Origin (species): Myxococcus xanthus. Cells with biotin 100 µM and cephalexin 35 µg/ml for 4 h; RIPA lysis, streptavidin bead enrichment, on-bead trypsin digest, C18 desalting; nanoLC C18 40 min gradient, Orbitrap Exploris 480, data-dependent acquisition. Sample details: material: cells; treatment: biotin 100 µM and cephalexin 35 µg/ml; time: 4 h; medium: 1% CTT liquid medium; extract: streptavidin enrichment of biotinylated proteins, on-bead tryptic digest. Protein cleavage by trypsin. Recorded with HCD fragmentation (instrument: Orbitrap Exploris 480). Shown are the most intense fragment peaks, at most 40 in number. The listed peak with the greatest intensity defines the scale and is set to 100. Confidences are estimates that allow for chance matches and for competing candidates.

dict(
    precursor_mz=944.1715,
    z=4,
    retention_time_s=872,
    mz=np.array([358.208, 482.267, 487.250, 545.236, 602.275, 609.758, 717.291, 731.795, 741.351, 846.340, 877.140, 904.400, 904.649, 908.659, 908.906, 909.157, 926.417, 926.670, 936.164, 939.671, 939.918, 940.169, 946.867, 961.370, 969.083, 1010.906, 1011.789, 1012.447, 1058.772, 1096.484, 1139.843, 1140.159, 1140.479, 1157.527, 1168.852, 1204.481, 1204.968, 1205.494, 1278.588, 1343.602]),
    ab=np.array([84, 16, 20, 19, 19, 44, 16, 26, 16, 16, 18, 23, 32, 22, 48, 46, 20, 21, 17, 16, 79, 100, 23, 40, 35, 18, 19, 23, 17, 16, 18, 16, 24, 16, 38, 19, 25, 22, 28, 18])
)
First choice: AAQNNEIKPTVTVEEEKEDADEDEKDEDDEPGGK
How sure: 0.90
Lower-ranked matches: none close
Molecular formula: C153H241N41O70; Theoretical neutral mass: 3772.6559 Da; Precursor error: +0.3 ppm
Interpreted peaks: 940.17 [prec-NH3(4+)+i]; 358.21 [y4]; 939.92 [prec-NH3(4+)]; 609.76 [y11(2+)]; 961.37 [y9]; 969.08 [y26(3+)]; 1278.59 [b23(2+)]; 731.80 [y13(2+)]; 946.87 [y17(2+)]; 926.67 [y33(4+)+i]; 487.25 [y5]; 926.42 [y33(4+)]; 1011.79 [y27(3+)]; 602.28 [y6]; 545.24 [y10(2+)]; 1204.48 [y21(2+)]; 1010.91 [y18(2+)]; 939.67 [prec-H2O(4+)]; 717.29 [y7]; 1096.48 [b29(3+)]; 741.35 [b7]; 846.34 [y8]